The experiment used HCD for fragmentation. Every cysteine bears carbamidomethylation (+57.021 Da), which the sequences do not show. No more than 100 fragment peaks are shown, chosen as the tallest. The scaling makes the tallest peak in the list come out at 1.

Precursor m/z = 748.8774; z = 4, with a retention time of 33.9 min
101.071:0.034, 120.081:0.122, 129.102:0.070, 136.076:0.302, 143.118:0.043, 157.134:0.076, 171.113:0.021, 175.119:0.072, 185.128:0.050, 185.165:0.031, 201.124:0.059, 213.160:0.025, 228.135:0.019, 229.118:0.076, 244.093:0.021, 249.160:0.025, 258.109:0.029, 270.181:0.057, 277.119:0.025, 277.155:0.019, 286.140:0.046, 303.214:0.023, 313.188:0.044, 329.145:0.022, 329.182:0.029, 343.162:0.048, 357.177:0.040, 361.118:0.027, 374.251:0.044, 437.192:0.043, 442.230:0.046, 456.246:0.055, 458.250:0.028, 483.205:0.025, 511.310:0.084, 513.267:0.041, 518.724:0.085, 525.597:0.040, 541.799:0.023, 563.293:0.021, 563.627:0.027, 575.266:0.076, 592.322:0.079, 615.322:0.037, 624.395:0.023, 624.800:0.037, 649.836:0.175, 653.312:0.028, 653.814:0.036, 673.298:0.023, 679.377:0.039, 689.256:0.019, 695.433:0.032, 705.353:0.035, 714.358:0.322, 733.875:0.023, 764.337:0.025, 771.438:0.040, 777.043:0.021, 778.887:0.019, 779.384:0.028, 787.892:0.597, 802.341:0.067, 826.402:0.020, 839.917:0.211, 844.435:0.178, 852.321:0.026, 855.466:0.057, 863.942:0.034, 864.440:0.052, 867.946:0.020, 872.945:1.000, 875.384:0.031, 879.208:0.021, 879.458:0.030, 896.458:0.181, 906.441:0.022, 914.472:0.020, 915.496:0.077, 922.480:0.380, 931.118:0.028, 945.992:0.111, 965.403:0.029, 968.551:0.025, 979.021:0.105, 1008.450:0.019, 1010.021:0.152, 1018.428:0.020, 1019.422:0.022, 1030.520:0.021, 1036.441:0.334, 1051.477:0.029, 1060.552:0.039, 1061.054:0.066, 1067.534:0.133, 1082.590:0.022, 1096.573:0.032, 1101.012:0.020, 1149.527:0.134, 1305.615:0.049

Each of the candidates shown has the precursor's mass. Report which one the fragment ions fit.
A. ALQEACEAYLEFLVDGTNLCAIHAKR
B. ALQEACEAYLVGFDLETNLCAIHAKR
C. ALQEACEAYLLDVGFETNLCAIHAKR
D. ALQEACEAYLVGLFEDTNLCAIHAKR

(D)

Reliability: 0.99
Labelled peaks: 872.945 y15^2 | 787.892 y13^2 | 922.480 y16^2 | 1036.441 b9 | 714.358 y12^2 | 136.076 imm. Y | 844.435 y14^2 | 649.836 y11^2 | 1149.527 b10 | 120.081 imm. F | 979.021 y17^2 | 511.310 y4 | 592.322 y10^2 | 157.134 a2 | 175.119 y1 | 802.341 b7 | 1061.054 y18^2 iso1 | 270.181 internal-LVG | 855.466 y7 | 864.440 y15-NH3^2 | 185.128 b2 | 1305.615 b12 | 442.230 b4 | 313.188 b3 | 374.251 y3 | 143.118 internal-GL-CO | 513.267 b5 | 525.597 y13^3 | 1060.552 y18^2 | 615.322 y16^3 | 705.353 y12-H2O^2 | 863.942 y15-H2O^2 | 101.071 imm. Q | 695.433 y6 | 185.165 internal-LV-CO | 258.109 internal-QE | 329.182 internal-TNL | 779.384 y13-NH3^2 | 361.118 internal-EAC | 563.627 y14^3 iso1 | 277.119 internal-FE | 213.160 internal-LV | 249.160 internal-YL-CO | 968.551 y8 | 303.214 y2 | 541.799 y9^2 | 673.298 b6 | 624.395 y5 | 1019.422 b9-NH3 | 1082.590 y9 | 329.145 internal-QEA | 563.293 y14^3 | 171.113 internal-GL | 1018.428 b9-H2O | 277.155 internal-YL | 1008.450 a9 | 228.135 internal-NL | 778.887 y13-H2O^2